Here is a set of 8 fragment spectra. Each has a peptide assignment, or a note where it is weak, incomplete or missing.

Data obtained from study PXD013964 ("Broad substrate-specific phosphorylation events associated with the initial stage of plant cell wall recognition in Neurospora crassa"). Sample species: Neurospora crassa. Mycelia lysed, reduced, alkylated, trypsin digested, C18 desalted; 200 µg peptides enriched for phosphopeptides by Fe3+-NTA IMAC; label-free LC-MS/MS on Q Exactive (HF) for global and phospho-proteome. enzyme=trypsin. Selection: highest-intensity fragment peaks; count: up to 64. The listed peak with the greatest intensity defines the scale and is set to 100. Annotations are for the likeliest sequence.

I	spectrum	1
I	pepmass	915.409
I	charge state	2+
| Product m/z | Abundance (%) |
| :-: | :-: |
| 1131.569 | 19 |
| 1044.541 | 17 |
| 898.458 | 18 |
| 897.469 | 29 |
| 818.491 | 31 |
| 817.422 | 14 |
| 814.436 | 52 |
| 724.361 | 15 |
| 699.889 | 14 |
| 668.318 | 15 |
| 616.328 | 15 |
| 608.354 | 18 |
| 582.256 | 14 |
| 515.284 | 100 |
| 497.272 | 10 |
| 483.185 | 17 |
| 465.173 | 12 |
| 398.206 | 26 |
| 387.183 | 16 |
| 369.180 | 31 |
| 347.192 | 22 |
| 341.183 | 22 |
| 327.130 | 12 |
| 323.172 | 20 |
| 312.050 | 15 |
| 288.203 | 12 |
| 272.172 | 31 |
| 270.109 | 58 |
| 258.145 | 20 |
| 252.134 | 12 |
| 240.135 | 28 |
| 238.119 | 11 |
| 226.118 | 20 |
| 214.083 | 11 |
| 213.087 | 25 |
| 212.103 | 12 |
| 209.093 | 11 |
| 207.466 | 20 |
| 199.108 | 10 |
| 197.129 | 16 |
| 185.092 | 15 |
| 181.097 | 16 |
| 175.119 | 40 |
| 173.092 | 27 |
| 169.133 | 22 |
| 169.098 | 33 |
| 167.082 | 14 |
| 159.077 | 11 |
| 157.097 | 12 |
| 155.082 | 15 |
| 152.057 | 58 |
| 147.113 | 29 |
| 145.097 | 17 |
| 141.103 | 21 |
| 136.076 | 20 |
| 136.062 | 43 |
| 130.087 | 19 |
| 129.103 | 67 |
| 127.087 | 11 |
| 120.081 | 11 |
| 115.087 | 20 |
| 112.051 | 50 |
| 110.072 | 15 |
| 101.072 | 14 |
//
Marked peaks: {"y1": 147.113, "y3": 347.192, "y5": 515.284, "y6": 616.328, "y8": 814.436, "y1-H2O": 129.103, "y1-NH3": 130.087, "y2-H2O": 258.145, "y5-H2O": 497.272, "y9-H3PO4": 897.469, "y10-H3PO4": 1044.541, "y11-H3PO4": 1131.569, "b3-H2O": 214.083, "b6-H2O": 483.185, "b7-H2O": 582.256, "int. PAA": 240.135, "int. GPD": 270.109, "int. GPDG": 327.130, "int. TPAA": 341.183, "int. PDGV": 369.180, "imm(F)": 120.081}
Likeliest peptide: SSGPDGVSFT[+79.9663]PTTPAAEK picked at isotope +1 [85%]

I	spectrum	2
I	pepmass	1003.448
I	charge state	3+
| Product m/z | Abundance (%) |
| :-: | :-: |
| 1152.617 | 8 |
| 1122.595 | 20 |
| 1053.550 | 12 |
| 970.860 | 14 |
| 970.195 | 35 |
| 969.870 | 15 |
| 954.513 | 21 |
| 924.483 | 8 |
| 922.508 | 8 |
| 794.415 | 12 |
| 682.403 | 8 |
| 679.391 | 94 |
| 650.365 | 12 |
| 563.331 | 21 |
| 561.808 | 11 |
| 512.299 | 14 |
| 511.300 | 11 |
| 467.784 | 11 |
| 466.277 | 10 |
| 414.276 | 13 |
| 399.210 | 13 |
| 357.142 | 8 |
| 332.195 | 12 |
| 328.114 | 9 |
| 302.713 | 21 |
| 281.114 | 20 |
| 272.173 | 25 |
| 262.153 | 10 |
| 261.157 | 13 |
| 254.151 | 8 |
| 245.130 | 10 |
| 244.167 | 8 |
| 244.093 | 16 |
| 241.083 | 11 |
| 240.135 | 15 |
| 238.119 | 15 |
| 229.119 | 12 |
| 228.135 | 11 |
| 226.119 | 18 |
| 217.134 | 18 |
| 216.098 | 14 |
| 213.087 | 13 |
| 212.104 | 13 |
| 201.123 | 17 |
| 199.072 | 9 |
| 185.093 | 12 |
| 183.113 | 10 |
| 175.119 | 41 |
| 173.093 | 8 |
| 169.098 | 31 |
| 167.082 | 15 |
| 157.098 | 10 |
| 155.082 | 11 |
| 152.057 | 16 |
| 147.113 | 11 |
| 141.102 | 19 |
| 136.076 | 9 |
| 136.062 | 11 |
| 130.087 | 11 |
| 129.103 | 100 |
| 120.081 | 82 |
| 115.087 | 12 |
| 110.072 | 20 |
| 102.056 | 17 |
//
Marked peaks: {"y1": 175.119, "y5": 511.300, "y7": 679.391, "y8": 794.415, "y9": 922.508, "y10": 1053.550, "y11": 1152.617, "b2": 173.093, "b4": 414.276, "b2-H2O": 155.082, "imm(E)": 102.056, "y5+i": 512.299}
Likeliest peptide: ATKLAS[+79.9663]DDEDDLDGDDVVMKDPAPAPAR picked at isotope +1 [80%] or AT[+79.9663]KLASDDEDDLDGDDVVMKDPAPAPAR picked at isotope +1 [10%]
The peaks do not settle the modification site.

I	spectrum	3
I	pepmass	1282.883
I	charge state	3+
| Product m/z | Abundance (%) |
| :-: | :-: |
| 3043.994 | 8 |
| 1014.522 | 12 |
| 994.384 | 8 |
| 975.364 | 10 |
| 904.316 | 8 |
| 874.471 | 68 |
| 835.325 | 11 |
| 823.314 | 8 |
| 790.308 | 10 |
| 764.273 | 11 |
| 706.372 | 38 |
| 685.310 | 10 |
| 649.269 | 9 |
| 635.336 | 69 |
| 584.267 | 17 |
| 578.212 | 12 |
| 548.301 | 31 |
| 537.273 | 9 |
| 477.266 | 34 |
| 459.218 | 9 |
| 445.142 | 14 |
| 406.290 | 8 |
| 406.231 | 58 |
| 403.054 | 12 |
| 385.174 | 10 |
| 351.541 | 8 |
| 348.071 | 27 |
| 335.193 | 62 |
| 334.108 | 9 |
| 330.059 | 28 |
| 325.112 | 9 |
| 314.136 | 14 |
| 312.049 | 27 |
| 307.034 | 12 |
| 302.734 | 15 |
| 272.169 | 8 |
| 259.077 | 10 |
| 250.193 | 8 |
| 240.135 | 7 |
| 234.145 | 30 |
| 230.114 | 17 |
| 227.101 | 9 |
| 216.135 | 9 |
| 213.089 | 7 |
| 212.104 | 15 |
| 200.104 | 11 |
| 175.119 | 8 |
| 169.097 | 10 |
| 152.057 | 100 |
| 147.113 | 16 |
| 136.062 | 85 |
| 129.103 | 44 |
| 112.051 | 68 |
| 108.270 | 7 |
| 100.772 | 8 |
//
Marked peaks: {"y1": 147.113, "y2": 234.145, "y3": 335.193, "y4": 406.231, "y5": 477.266, "y6": 548.301, "y7": 635.336, "y8": 706.372, "y10": 874.471, "b5": 578.212, "b7": 764.273, "b8": 835.325, "y1-H2O": 129.103, "y2-H2O": 216.135, "y12-H3PO4": 1014.522, "b10-H2O": 975.364, "int. ASA-H2O": 212.104, "int. ASA": 230.114, "int. PAA": 240.135, "int. PES": 314.136, "int. M[+15.9949]AD": 334.108, "int. APES": 385.174, "int. TQQT": 459.218, "int. PESAAQ": 584.267}
Likeliest peptide: SDVEM[+15.9949]ADASAAQTPAPESAAQTQQTDDAS[+79.9663]PAASAAATSK picked at isotope +2 [90%]

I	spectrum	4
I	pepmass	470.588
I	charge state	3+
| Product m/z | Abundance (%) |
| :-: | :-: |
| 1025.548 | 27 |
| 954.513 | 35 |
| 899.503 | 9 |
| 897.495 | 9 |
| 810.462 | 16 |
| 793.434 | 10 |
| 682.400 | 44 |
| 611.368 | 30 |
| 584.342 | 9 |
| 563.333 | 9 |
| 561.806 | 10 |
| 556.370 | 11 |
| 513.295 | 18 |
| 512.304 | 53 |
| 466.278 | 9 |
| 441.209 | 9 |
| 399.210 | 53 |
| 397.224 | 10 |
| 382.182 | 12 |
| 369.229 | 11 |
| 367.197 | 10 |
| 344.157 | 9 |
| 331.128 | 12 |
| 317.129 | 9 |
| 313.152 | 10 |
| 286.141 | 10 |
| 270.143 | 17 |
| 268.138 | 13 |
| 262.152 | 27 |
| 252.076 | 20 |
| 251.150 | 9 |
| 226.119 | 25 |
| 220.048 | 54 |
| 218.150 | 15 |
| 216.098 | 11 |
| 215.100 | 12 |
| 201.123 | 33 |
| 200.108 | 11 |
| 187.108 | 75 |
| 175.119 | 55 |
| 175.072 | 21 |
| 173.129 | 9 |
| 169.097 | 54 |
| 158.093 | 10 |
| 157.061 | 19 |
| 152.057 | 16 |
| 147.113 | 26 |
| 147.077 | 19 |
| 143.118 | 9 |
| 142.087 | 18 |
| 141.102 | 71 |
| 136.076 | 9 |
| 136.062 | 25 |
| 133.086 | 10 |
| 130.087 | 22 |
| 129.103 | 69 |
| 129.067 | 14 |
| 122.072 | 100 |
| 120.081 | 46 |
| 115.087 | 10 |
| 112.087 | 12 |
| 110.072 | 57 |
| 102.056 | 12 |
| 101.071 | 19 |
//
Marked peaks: {"y1": 175.119, "y2": 262.152, "y3": 399.210, "y3^2": 200.108, "y4": 512.304, "y5": 611.368, "y6": 682.400, "y7": 810.462, "y8": 897.495, "y9": 954.513, "y10": 1025.548, "y11^2": 561.806, "b2": 175.072, "y1-NH3": 158.093, "y3-NH3": 382.182, "y7-NH3": 793.434, "y7-NH3^2": 397.224, "b2-H2O": 157.061, "b3-H2O": 270.143, "b4-H2O": 367.197, "a2": 147.077, "int. AGS": 216.098, "int. PAG": 226.119, "int. PAGS": 313.152, "int. AGSQ": 344.157, "int. PAGSQ": 441.209, "imm(Q)": 101.071, "imm(H)": 110.072, "imm(R-NH3)": 112.087}
Likeliest peptide: SSLPAGSQAVIHSR [99%]

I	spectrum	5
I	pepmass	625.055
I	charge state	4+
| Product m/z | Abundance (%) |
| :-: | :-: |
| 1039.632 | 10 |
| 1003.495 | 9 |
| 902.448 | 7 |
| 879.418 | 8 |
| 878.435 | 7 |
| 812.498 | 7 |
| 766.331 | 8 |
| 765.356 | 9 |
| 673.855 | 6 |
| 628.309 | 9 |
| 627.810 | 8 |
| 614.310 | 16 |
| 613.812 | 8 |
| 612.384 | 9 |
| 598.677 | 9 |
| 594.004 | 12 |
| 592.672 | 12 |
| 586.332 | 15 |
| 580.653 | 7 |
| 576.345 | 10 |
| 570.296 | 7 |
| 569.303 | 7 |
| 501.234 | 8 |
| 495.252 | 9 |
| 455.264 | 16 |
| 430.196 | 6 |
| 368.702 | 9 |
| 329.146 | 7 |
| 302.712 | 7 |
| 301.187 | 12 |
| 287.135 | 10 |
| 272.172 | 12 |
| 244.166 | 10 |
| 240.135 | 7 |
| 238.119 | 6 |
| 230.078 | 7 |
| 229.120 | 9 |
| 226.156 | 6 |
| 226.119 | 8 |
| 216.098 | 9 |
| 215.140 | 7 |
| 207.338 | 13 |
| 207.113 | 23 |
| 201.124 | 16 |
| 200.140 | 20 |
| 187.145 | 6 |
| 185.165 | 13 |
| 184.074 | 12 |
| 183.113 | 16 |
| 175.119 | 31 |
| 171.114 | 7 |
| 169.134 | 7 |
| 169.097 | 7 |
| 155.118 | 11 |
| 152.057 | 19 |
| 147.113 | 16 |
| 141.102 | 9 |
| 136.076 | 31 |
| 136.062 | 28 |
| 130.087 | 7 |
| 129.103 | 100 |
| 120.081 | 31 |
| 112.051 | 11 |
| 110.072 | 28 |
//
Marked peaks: none
Likeliest peptide: unknown

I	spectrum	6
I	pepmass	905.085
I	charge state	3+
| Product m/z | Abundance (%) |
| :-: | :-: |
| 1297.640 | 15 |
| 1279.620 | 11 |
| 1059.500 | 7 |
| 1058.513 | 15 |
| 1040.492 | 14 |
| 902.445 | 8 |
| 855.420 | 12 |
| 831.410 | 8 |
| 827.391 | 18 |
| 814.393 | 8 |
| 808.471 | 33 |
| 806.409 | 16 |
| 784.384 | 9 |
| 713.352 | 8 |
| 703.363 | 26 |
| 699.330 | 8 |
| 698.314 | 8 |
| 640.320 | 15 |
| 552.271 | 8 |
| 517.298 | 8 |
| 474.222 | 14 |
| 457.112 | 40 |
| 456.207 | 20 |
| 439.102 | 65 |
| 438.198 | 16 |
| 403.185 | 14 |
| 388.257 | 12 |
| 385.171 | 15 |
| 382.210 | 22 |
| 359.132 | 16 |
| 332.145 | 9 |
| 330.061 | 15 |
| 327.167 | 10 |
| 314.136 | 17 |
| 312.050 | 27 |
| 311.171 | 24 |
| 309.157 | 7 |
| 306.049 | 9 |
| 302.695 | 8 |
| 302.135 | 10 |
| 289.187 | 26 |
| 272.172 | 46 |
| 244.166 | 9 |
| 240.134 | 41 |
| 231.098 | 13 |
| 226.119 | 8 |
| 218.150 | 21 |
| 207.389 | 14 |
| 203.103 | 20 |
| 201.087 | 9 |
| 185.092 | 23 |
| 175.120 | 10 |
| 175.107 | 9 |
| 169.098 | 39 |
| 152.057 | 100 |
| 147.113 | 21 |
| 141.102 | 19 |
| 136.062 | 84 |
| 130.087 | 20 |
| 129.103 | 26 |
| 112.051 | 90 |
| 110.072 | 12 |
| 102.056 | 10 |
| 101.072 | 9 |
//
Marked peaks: none
Likeliest peptide: unassigned

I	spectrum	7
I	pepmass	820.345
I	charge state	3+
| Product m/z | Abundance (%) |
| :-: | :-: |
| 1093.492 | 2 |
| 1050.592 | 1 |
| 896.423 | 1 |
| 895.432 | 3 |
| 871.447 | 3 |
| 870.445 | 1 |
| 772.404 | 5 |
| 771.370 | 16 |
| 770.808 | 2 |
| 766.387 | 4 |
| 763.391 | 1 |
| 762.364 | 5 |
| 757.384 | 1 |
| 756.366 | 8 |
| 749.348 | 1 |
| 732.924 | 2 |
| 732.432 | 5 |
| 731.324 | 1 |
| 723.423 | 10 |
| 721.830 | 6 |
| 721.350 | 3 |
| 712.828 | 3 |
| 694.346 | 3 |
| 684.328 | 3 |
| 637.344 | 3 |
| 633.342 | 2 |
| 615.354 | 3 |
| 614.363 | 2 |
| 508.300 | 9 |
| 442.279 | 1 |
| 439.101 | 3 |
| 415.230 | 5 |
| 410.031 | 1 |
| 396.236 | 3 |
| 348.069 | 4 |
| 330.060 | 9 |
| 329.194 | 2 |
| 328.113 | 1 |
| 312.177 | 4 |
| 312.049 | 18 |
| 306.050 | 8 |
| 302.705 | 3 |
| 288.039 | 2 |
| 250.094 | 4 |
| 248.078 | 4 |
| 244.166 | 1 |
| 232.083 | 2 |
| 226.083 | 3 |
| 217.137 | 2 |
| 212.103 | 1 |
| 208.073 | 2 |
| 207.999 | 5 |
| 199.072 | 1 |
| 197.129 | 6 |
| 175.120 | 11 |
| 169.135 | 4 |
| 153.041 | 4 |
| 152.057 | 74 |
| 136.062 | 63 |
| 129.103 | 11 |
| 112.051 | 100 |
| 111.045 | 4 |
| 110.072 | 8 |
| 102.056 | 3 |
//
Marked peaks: {"y1": 175.120, "y2": 312.177, "y4": 508.300, "y5": 637.344, "y6": 766.387, "y7": 895.432, "b2^2": 129.103, "y9-H3PO4": 1093.492, "imm(E)": 102.056, "imm(H)": 110.072}
Likeliest peptide: KKVEEES[+79.9663]EEVS[+79.9663]EEEEPVHR picked at isotope +1 [90%]

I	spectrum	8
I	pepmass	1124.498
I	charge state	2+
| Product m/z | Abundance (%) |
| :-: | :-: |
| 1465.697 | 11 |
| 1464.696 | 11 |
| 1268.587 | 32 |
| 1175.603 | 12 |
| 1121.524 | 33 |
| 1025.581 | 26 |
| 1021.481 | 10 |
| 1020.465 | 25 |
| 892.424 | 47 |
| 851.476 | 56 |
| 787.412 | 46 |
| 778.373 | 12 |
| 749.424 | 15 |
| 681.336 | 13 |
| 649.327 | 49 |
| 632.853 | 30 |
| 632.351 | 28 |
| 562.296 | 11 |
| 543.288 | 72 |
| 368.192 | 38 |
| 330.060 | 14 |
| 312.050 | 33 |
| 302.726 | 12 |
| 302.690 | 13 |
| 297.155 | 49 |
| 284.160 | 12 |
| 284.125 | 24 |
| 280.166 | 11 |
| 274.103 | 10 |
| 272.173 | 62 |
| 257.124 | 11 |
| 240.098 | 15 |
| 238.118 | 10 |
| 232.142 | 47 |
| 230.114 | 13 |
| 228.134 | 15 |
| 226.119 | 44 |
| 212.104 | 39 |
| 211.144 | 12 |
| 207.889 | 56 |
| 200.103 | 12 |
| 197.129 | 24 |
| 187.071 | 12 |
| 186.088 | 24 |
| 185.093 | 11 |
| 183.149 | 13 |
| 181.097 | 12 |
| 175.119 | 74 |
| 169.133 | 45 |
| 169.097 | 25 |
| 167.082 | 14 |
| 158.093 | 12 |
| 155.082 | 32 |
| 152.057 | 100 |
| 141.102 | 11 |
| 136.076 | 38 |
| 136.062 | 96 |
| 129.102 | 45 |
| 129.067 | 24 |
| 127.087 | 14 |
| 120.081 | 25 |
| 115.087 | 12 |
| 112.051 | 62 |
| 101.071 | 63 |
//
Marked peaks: {"y5": 543.288, "y7": 787.412, "b2": 169.097, "b3": 297.155, "b4": 368.192, "y1-H2O": 129.102, "a2": 141.102, "imm(Q)": 101.071, "imm(F)": 120.081, "imm(Y)": 136.076}
Likeliest peptide: APQAPGEAS[+79.9663]PSPGAYPFPNANK [55%] or APQAPGEASPS[+79.9663]PGAYPFPNANK [30%]
The peaks do not settle the modification site.